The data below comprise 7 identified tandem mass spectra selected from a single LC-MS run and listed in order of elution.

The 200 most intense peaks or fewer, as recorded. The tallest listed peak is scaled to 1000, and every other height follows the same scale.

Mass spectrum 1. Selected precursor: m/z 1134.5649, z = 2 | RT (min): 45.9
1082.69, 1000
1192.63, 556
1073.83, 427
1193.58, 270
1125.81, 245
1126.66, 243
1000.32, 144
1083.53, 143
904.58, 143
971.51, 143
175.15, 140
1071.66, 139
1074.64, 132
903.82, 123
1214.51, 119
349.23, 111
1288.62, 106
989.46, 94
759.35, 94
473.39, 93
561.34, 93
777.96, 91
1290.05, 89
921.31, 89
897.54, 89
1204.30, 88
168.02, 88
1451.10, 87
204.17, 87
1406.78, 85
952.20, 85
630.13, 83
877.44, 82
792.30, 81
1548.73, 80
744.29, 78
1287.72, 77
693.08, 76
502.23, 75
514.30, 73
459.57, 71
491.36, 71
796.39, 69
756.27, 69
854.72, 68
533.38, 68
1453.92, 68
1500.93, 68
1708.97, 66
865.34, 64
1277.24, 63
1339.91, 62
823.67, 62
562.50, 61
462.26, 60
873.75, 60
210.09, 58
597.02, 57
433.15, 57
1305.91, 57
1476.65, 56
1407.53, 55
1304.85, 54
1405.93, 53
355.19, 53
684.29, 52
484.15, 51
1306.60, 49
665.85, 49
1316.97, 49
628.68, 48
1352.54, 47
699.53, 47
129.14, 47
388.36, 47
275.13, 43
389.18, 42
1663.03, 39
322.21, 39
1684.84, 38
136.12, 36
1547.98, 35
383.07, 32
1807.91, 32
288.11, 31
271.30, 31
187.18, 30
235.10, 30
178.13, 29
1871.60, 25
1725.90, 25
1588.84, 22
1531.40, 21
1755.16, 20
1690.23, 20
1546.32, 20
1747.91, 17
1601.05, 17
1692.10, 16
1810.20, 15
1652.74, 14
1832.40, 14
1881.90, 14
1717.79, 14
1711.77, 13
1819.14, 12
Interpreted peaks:
mz,ion
275.13,y2 +KK
388.36,y3 +I
1304.85,y12
1476.65,y14 +AT
1547.98,y15 +A
903.82,y17++ +VC(cam)
989.46,y19++ +GI
349.23,b4
462.26,b5 +I
561.34,b6 +V
792.30,b8 +C(cam)A
1287.72,y12-NH3
533.38,a6
1125.81,parent-H2O++
136.12,immonium Y
Possible sequences:
1. GAYGIVC(cam)AATNSETGEEVAIKK	probable, 90%
Precursor error: +2.2 ppm | Observed mass: 2267.115 Da

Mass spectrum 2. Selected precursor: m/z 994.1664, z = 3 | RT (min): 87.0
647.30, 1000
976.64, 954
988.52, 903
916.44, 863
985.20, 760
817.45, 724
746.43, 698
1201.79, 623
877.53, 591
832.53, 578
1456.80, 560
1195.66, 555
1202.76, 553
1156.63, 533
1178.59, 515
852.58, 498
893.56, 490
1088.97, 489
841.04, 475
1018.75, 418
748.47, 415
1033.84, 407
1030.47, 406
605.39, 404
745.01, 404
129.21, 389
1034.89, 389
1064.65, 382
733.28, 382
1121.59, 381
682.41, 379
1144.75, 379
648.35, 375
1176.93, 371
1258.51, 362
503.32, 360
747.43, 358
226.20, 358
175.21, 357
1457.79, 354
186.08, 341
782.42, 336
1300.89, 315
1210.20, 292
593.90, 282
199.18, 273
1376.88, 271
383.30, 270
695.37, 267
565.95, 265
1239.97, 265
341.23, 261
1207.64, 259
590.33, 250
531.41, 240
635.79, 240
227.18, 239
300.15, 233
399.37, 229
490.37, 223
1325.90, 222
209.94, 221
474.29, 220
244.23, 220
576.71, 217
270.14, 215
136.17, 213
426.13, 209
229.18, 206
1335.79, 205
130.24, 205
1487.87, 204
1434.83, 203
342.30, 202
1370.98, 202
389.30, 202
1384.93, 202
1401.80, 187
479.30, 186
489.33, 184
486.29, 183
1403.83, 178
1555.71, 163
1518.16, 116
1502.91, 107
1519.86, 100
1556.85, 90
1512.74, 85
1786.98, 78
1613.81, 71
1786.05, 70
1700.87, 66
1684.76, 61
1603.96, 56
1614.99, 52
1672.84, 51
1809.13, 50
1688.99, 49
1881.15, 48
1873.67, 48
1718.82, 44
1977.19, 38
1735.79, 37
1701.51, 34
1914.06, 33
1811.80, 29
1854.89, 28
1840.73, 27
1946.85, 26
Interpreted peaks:
mz,ion
175.21,y1 +R
503.32,y5
590.33,y6 +S
647.30,y7 +G
746.43,y8 +V
817.45,y9 +A
916.44,y10 +V
1144.75,y12 +EV
1201.79,y13 +G
1300.89,y14 +V
1688.99,y18
1786.05,y19 +P
893.56,y19++
426.13,b8++
474.29,b9++ +P
1195.66,b11 +FT
841.04,b16++
1239.97,b25++
486.29,y5-NH3
1613.81,y17-H2O
129.21,a2
1403.83,b29++ or y28-H2O++
988.52,parent-H2O+++
136.17,immonium Y
648.35,y7 M+1
747.43,y8 M+1
1202.76,y13 M+1
1614.99,y17-H2O M+1
1786.98,y19 M+1
Possible sequences:
1. GVYKPASM(ox)PFTPGMEAVGEVVAVGSGLTGR	probable, 90%
Precursor error: -2.0 ppm | Observed mass: 2979.477 Da

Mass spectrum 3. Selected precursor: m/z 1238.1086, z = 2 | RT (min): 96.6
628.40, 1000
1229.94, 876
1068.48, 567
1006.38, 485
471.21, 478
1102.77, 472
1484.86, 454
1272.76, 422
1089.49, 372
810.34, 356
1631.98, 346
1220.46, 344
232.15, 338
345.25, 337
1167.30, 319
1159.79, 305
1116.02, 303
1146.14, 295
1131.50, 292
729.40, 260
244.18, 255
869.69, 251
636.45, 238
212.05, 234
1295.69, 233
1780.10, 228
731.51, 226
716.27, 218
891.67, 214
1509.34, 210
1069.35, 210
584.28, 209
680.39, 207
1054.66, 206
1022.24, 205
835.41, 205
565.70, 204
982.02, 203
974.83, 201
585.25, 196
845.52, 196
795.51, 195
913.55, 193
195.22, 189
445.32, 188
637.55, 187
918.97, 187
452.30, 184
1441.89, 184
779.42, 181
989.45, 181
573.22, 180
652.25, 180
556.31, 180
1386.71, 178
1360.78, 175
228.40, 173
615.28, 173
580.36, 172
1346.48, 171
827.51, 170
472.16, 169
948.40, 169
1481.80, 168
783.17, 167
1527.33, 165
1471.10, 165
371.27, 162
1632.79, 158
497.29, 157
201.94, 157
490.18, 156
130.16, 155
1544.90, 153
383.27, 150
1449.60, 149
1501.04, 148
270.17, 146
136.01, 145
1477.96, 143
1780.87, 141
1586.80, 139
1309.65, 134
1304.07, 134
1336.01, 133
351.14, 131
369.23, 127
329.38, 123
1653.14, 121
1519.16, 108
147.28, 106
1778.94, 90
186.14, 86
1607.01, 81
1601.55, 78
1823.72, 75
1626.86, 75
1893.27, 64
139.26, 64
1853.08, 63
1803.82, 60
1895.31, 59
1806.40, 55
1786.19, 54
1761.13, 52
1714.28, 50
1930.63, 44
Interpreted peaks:
mz,ion
232.15,y2 +GR
345.25,y3 +I
628.40,y6 +PAD
1102.77,y10
1272.76,y12 +GL
1386.71,y13 +N
1631.98,y15 +MN
1778.94,y16 +F
228.40,b2 +NL
471.21,b4 +NE
584.28,b5 +I
1089.49,b9
680.39,b6-NH3
827.51,b7-NH3
556.31,a5
1229.94,parent-NH3++
472.16,b4 M+1
1632.79,y15 M+1
Possible sequences:
1. NLNEIIFMNNGLNSC(cam)LPADIGR	secure, 99%
Precursor error: -0.8 ppm | Observed mass: 2474.203 Da

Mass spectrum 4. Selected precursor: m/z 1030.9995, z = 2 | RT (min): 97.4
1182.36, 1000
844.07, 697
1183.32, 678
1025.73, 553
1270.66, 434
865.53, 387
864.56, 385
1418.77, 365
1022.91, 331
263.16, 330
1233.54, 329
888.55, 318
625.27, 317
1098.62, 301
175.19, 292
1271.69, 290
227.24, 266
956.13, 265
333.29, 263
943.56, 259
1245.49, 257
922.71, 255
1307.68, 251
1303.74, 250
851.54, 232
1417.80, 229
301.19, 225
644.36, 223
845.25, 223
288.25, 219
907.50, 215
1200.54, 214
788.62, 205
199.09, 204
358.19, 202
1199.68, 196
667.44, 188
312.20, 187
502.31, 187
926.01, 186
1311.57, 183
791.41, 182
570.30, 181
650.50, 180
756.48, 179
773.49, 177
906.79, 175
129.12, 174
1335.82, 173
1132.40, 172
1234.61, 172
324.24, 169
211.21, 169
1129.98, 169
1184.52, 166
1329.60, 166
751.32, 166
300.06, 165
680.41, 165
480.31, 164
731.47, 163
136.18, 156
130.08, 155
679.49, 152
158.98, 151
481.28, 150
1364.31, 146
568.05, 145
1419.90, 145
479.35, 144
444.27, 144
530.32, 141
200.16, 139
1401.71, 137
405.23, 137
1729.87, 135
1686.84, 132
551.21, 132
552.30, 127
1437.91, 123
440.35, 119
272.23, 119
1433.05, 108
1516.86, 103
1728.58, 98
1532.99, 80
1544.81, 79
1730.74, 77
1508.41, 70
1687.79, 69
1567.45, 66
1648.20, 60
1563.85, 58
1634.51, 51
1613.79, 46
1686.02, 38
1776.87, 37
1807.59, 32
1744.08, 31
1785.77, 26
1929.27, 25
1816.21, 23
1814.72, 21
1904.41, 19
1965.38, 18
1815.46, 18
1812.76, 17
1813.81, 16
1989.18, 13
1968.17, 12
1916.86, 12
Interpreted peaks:
mz,ion
625.27,y5
851.54,y7 +LI
922.71,y8 +A
1199.68,y10 +YN
1270.66,y11 +A
1417.80,y12 +F
1516.86,y13 +V
333.29,b3 +FGQ
644.36,b6 +PDV
791.41,b7 +F
1025.73,b9 +AY
129.12,y1-H2O
1613.79,y14-H2O
773.49,b7-H2O
1418.77,b13-H2O
1532.99,b14-H2O
1022.91,parent-NH3++
136.18,immonium Y
1271.69,y11 M+1
1419.90,b13-H2O M+1
Possible sequences:
1. FGQPDVFAYNALINGFC(cam)K	secure, 99%
Precursor error: +0.9 ppm | Observed mass: 2059.984 Da

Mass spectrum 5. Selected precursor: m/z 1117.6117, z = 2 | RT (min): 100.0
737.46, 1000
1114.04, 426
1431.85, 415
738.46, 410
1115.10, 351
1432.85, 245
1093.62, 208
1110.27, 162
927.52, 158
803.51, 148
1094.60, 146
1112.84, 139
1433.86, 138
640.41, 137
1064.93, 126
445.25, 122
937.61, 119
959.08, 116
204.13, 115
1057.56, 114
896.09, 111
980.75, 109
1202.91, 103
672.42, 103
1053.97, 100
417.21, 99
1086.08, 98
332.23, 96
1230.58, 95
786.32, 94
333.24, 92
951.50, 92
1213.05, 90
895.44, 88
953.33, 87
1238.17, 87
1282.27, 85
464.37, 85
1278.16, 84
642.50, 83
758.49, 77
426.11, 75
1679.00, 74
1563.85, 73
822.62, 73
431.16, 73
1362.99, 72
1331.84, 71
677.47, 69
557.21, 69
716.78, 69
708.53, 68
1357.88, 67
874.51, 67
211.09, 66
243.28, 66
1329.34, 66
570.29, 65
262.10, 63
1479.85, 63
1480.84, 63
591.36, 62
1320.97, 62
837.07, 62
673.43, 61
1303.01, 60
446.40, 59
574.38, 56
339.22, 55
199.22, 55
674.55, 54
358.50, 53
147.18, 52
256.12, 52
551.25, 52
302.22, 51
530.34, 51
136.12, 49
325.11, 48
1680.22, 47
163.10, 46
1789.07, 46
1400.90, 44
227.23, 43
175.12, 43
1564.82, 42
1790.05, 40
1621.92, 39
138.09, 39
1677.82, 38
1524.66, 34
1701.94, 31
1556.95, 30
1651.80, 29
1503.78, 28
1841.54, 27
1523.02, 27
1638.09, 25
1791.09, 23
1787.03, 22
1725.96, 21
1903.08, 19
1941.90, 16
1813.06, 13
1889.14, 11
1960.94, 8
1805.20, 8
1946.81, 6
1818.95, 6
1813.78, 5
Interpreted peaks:
mz,ion
147.18,y1 +K
262.10,y2 +D
333.24,y3 +A
640.41,y6 +PPL
737.46,y7 +P
937.61,y9 +SL
1093.62,y11 +GV
1431.85,y14 +PLQ
896.09,y17++ +LDM
256.12,b3 +AAL
672.42,b7
803.51,b8 +M
1789.07,b18
339.22,b4-H2O
1479.85,b15-H2O
738.46,y7 M+1
1094.60,y11 M+1
1432.85,y14 M+1
1790.05,b18 M+1
Possible sequences:
1. AALTSLDMPLQGVSLPPPLADK	secure, 99%
Precursor error: +2.7 ppm | Observed mass: 2233.209 Da

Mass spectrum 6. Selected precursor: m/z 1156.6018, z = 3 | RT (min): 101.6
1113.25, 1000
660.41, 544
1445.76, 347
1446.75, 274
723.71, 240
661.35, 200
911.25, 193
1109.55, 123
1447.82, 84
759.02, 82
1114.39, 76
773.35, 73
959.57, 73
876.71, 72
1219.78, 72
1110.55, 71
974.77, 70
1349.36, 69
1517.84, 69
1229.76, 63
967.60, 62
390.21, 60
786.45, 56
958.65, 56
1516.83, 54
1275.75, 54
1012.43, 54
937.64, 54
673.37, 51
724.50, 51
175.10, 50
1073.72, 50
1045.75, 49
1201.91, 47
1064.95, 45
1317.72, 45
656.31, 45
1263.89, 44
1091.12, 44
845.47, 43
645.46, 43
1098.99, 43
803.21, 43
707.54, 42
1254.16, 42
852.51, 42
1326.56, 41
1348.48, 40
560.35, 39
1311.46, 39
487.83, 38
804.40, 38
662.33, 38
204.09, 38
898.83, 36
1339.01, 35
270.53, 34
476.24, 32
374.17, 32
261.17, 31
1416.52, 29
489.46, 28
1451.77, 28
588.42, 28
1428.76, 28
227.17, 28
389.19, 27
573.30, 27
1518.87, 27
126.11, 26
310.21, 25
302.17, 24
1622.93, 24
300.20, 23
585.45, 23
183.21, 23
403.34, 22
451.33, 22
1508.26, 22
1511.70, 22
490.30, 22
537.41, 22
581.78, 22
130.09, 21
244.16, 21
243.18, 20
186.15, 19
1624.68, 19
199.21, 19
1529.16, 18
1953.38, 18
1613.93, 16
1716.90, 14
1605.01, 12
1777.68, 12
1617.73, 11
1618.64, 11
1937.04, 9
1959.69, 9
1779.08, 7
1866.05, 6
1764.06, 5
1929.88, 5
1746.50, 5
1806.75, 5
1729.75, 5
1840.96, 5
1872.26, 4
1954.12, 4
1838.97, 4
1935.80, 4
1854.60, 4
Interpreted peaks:
mz,ion
175.10,y1 +R
389.19,y3 +LT
476.24,y4 +S
660.41,y6 +PS
958.65,y9 +NAI
1219.78,y11 +FN
1445.76,y13 +PE
723.71,y13++
1516.83,y14 +A
759.02,y14++
1716.90,y16 +SL
261.17,b2 +LF
390.21,b3 +E
707.54,b6 +VFA
588.42,b11++
1622.93,b15
876.71,b16++ +E
1838.97,b17 +S
1428.76,y13-NH3
1113.25,y31-H2O+++
243.18,b2-H2O
911.25,b17-H2O++
1275.75,a12
661.35,y6 M+1
1446.75,y13 M+1
Possible sequences:
1. LFEVFASGKPVQFTAESLAPEFNNAIPSSLTR	secure, 99%
Precursor error: +1.8 ppm | Observed mass: 3466.784 Da

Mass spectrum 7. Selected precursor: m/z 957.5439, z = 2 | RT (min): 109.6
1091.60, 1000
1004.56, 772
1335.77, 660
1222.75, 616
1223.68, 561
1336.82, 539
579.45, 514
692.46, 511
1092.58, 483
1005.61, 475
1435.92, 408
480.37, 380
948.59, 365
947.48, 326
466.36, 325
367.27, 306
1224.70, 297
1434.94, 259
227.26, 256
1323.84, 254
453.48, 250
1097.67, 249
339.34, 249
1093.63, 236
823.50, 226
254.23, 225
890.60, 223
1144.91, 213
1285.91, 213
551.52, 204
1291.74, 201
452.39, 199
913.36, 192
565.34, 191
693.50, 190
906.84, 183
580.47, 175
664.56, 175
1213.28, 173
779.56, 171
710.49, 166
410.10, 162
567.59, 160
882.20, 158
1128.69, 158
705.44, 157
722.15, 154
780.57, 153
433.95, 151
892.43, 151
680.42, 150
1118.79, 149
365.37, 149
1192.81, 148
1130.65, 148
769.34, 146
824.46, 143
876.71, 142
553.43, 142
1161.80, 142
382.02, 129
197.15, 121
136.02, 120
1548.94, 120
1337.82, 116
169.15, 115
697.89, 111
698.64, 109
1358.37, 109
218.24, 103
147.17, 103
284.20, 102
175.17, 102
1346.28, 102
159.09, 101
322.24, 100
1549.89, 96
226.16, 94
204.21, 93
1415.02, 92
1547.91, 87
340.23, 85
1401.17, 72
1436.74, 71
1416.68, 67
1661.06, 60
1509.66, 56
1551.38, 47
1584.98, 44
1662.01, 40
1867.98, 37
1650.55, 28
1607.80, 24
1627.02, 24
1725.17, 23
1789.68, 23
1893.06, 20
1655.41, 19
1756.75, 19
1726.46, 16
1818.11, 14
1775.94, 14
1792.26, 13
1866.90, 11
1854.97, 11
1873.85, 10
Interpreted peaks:
mz,ion
147.17,y1 +K
218.24,y2 +A
365.37,y3 +F
466.36,y4 +T
565.34,y5 +V
680.42,y6 +D
890.60,y8 +PI
947.48,y9 +G
1004.56,y10 +G
1091.60,y11 +S
1222.75,y12 +M
1335.77,y13 +L
1434.94,y14 +V
1547.91,y15 +L
1661.06,y16 +I
254.23,b3 +GPV
367.27,b4 +I
480.37,b5 +L
579.45,b6 +V
692.46,b7 +L
823.50,b8 +M
1416.68,y14-H2O
226.16,a3
339.34,a4
452.39,a5
551.52,a6
664.56,a7
948.59,parent-H2O++
580.47,b6 M+1
693.50,b7 M+1
824.46,b8 M+1
1005.61,y10 M+1
1092.58,y11 M+1
1223.68,y12 M+1
1336.82,y13 M+1
1662.01,y16 M+1
Possible sequences:
1. GPVILVLMSGGPIDVTFAK	secure, 99%
Precursor error: +1.9 ppm | Observed mass: 1913.073 Da

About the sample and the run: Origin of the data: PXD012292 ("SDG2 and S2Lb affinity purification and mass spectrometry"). Organism of origin: Arabidopsis thaliana. Digest: trypsin. Measurements were performed with Orbitrap Fusion as the instrument. MS2 resolution: low (0.5 m/z tolerance).